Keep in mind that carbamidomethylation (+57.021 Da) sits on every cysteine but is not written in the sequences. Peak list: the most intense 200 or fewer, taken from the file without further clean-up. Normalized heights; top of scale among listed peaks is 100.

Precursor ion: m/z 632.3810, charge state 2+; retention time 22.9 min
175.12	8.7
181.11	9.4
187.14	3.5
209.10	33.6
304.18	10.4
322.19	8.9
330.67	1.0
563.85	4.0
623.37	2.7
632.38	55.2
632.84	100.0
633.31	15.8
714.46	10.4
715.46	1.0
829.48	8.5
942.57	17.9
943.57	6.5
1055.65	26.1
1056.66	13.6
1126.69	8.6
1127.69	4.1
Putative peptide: HAILDKNVVVR
Match probability: 0.99
Other possibilities: none close
Chemical formula: C56H98N18O15
Calculated mass: 1262.7459 Da
Precursor error: +1.2 ppm
Intensity explained: 66%
Bonds covered: 6 of 10
Neutral mass: 1262.747 Da
Order not shown by the fragments: K6-V10
Peaks accounted for:
m/z 175.12: y1
m/z 181.11: a2
m/z 209.10: b2
m/z 304.18: b3-H2O
m/z 322.19: b3
m/z 563.85: y10^2
m/z 623.37: p-H2O^2
m/z 632.38: p^2
m/z 714.46: y6
m/z 715.46: y6 iso1
m/z 829.48: y7
m/z 942.57: y8
m/z 943.57: y8 iso1
m/z 1055.65: y9
m/z 1056.66: y9 iso1
m/z 1126.69: y10
m/z 1127.69: y10 iso1

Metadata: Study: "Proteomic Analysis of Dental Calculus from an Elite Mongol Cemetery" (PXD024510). Recorded for this sample: organism: Homo sapiens; material: dental calculus (archaeological); extract: SP3 protein extraction, trypsin digest. The protease here was trypsin. Mass spectrometer used: Q Exactive.